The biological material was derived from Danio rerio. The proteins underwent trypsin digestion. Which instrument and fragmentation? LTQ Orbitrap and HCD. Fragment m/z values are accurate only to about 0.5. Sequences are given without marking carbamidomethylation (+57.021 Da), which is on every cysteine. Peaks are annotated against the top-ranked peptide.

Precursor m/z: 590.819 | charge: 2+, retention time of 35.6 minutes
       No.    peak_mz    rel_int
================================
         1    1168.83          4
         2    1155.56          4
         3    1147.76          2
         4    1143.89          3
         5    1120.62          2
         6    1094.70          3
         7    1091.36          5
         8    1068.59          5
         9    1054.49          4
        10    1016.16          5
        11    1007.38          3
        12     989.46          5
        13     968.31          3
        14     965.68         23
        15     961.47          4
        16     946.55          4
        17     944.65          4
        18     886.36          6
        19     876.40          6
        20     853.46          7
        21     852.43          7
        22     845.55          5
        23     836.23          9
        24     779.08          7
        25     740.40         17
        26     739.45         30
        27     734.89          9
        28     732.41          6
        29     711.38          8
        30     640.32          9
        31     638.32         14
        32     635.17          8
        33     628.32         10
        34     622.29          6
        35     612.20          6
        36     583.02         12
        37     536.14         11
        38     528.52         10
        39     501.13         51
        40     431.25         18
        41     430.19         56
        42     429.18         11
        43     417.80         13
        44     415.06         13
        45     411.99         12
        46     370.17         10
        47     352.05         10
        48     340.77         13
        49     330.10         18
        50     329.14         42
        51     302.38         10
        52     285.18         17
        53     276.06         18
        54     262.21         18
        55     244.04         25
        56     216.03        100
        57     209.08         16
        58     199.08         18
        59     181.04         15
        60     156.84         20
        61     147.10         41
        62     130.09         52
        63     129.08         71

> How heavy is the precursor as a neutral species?
First m/z − 1.00728, then × 2: 1179.623 Da.

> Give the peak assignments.
129.08 is y1-H2O | 147.10 is y1 | 199.08 is b2-NH3 | 216.03 is b2 | 244.04 is y2-H2O | 262.21 is y2 | 329.14 is b3 | 340.77 is b6++ | 370.17 is y7++ | 417.80 is y8-H2O++ | 430.19 is y4 | 431.25 is y4 iso1 | 501.13 is y5 | 638.32 is y6 | 739.45 is y7 | 740.40 is y7 iso1 | 852.43 is y8 | 965.68 is y9

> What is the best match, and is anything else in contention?
SQLLTHAPADK, 0.99

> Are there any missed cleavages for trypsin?
Zero missed sites.

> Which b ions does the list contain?
b2, b3 and b6.